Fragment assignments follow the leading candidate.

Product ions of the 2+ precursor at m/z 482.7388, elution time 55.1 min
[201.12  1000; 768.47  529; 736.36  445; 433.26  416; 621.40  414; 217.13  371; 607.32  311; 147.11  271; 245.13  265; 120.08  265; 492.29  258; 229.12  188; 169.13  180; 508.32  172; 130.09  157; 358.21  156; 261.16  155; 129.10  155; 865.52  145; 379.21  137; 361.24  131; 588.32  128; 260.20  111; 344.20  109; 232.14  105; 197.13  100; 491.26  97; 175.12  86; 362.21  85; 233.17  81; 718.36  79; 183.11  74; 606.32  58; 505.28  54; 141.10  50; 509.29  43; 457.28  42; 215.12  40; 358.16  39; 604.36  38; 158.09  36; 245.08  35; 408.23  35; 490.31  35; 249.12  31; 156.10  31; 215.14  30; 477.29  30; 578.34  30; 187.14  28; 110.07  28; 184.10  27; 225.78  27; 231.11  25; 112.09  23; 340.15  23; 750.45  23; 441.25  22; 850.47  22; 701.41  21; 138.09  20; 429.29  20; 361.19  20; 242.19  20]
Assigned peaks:
175.12 → y1
232.14 → y2
379.21 → y3
492.29 → y4
607.32 → y5
736.36 → y6
229.12 → b2
358.16 → b3
158.09 → y1-NH3
215.12 → y2-NH3
718.36 → y6-H2O
340.15 → b3-H2O
201.12 → a2
112.09 → imm R-NH3
120.08 → imm F
Top candidate: DLEDLFGR (confidence 95%)
Modified residues: none | Theoretical neutral mass: 963.4662 Da | Precursor mass error: -3.2 ppm | Intensity explained: 37% | Stretches of unproven order: D1-L2
Further peaks fit a co-eluting peptide: VPFLFTIK [z=2] - y1 147.11, b2 197.13, y2 260.20, b3 344.20, y3 361.24, b4 457.28, y4 508.32, y5 621.40, y6 768.47, y7 865.52

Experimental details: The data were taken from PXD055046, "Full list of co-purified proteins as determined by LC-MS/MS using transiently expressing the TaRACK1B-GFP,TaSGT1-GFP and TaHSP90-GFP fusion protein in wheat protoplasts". The sample was taken from Triticum aestivum. Sample details: material: protoplasts; genotype: transient expression of TaSGT1-GFP; treatment: bait TaSGT1-GFP; time: 16 h after transfection; extract: immunoprecipitation eluate. The digest was prepared with trypsin. Fragmentation mode: HCD.